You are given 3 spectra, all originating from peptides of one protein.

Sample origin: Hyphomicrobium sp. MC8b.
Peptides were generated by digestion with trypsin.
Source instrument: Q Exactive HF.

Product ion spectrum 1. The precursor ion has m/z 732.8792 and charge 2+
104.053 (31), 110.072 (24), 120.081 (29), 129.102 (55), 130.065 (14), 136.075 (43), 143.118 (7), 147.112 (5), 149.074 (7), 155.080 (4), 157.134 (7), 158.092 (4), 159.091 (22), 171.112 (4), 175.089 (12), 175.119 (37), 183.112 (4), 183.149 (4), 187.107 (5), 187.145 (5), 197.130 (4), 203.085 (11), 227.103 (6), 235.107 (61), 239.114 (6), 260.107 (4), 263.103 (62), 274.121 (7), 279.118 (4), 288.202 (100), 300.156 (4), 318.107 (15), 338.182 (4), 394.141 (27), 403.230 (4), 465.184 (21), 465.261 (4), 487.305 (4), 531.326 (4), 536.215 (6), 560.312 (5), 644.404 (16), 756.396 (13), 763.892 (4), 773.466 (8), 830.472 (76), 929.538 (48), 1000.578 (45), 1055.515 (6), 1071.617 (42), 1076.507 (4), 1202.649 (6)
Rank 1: DFMAAVGEIKDLR (prob. 99%)
Labelled peaks: 104.053 Imm-M; 120.081 Imm-F; 143.118 int AV-CO; 158.092 y1-NH3; 171.112 int AV; 175.089 int MA-CO; 175.119 y1; 203.085 int MA; 235.107 a2; 263.103 b2; 274.121 int MAA; 279.118 int FM; 288.202 y2; 300.156 int GEI; 394.141 b3; 403.230 y3; 465.184 b4; 531.326 y4; 536.215 b5; 644.404 y5; 830.472 y7; 929.538 y8; 1000.578 y9; 1071.617 y10; 1202.649 y11

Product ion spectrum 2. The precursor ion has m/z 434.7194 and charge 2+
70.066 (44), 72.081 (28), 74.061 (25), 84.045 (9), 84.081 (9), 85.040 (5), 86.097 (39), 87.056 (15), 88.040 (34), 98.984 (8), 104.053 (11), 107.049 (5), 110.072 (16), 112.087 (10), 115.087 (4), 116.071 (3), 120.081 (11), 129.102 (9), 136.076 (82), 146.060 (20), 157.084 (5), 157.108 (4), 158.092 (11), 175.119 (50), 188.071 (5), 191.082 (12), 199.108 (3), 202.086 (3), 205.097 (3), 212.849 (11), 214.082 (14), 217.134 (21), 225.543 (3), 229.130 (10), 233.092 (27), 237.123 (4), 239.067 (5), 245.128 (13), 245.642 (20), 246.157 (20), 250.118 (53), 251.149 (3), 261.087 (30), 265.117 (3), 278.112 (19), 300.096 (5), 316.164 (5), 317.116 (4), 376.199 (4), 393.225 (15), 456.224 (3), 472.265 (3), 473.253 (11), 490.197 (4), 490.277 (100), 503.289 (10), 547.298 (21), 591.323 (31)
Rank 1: NYTPFAR (prob. 99%)
Labelled peaks: 70.066 Imm-P; 74.061 Imm-T; 87.056 a1; 112.087 Imm-R-NH3; 120.081 Imm-F; 136.076 Imm-Y; 157.108 y1-H2O; 158.092 y1-NH3; 175.119 y1; 199.108 int TP; 217.134 int PF-CO; 229.130 y2-NH3; 237.123 int YT-CO; 245.128 int PF; 245.642 y4^2; 246.157 y2; 250.118 a2; 261.087 b2-NH3; 265.117 int YT; 278.112 b2; 316.164 int PFA; 376.199 y3-NH3; 393.225 y3; 472.265 y4-H2O; 473.253 y4-NH3; 490.277 y4; 591.323 y5

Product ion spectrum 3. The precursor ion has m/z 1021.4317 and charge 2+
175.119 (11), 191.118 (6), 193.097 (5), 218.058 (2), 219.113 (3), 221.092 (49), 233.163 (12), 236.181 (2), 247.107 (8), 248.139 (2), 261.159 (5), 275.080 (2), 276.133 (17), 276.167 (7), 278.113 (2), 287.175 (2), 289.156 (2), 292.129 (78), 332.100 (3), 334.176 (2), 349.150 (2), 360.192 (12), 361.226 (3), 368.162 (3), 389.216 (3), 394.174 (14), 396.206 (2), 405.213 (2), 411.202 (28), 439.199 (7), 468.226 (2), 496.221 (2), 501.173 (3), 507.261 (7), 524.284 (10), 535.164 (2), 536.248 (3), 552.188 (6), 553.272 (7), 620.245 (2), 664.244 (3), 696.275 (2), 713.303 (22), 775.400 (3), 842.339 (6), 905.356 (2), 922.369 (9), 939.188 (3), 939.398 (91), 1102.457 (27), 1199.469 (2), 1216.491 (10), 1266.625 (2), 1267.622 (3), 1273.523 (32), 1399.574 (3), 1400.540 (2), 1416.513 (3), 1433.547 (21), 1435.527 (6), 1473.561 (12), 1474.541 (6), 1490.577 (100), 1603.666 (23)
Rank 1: YGAFIGC(cam)GNYPEC(cam)NYTR (prob. 99%)
Labelled peaks: 175.119 y1; 191.118 int AF-CO; 193.097 a2; 218.058 int GC(cam); 219.113 int AF; 221.092 b2; 233.163 int FI-CO; 261.159 int FI; 275.080 int C(cam)N; 276.133 int GAF; 276.167 y2; 278.113 int NY; 292.129 b3; 332.100 int C(cam)GN; 389.216 int GAFI; 411.202 a4; 439.199 b4; 501.173 int PEC(cam)N; 536.248 y4-NH3; 553.272 y4; 696.275 y5-NH3; 713.303 y5; 842.339 y6; 922.369 y7-NH3; 939.398 y7; 1102.457 y8; 1199.469 y9-NH3; 1273.523 y10; 1433.547 y11; 1473.561 y12-NH3; 1490.577 y12; 1603.666 y13

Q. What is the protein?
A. DNA topoisomerase 1 (topA, A0A1I7N176, Hyphomicrobium facile).

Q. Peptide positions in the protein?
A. NYTPFAR (331-337), DFMAAVGEIKDLR (577-589), YGAFIGCGNYPECNYTR (634-650).

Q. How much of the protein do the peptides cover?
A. 4%, that is 37 of 918 residues.